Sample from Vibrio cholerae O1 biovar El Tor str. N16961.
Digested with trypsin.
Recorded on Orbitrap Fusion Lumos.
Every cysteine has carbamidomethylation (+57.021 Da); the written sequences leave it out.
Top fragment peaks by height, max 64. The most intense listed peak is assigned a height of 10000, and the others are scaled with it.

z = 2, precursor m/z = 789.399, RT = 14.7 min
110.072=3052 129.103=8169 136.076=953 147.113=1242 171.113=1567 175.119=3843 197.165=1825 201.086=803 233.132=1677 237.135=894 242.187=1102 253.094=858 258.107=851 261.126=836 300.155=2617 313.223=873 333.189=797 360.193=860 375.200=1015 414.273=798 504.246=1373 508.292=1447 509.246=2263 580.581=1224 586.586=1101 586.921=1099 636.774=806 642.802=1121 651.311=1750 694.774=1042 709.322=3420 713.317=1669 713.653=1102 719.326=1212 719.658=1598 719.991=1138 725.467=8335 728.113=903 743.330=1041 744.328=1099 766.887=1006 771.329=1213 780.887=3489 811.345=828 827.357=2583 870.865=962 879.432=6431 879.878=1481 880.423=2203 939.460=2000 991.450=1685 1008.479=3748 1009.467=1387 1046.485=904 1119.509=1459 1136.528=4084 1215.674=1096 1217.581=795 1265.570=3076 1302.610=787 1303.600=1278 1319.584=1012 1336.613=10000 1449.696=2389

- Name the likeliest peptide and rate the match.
  KIAEQEGIAENGYR
How sure: very high

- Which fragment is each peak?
  175.119: y1; 509.246: y4; 709.322: y6; 879.432: y8; 1008.479: y9; 1136.528: y10; 1265.570: y11; 1336.613: y12; 1449.696: y13; 242.187: b2; 313.223: b3; 991.450: y9-17; 1119.509: y10-17; 1319.584: y12-17; 780.887: precursor-17^2+; 300.155: int. EGI; 136.076: immonium Y